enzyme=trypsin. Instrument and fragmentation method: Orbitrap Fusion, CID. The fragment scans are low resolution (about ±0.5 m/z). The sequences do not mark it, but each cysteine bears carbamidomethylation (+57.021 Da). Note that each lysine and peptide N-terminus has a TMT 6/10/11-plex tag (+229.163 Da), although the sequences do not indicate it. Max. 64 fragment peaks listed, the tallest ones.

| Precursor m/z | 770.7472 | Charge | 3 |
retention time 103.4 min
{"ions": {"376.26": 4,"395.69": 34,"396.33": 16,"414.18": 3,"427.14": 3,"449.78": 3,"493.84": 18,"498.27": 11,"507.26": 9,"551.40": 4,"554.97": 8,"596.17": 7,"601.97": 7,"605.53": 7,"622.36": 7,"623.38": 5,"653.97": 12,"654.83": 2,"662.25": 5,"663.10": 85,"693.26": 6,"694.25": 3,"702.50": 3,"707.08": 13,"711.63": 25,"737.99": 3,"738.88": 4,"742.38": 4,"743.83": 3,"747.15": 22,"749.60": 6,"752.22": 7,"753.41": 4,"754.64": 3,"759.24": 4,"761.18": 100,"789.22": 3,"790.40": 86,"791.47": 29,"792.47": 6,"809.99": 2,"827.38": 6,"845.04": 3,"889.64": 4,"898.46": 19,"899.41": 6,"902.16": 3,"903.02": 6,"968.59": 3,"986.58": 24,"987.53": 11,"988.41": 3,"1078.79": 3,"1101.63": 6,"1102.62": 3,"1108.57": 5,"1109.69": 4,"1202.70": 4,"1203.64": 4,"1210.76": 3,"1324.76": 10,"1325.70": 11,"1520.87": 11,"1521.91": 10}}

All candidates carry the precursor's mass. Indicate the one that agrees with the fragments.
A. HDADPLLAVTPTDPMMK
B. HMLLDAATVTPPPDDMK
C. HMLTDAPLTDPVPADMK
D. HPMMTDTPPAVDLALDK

HMLTDAPLTDPVPADMK, listed as C.

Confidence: almost certain, 99%
What each peak is:
y1 +K	376.26
y2 +M	507.26
y3 +D	622.36
y4 +A	693.26
y5 +P	790.40
y5++	395.69
y6 +V	889.64
y7 +P	986.58
y7++	493.84
y8 +D	1101.63
y8++	551.40
y9 +T	1202.70
y9++	601.97
y11++ +PL	707.08
y12++ +A	742.38
b2 +HM	498.27
b5 +LTD	827.38
b5++	414.18
b6 +A	898.46
b6++	449.78
b8 +PL	1108.57
b8++	554.97
b9++ +T	605.53
b10 +D	1324.76
b10++	663.10
b11++ +P	711.63
b12 +V	1520.87
b12++	761.18
b14++ +PA	845.04
y7-H2O	968.59
b10-H2O++	653.97
y4 M+1	694.25
y5 M+1	791.47
b6 M+1	899.41
y7 M+1	987.53
y8 M+1	1102.62
b8 M+1	1109.69
b12 M+1	1521.91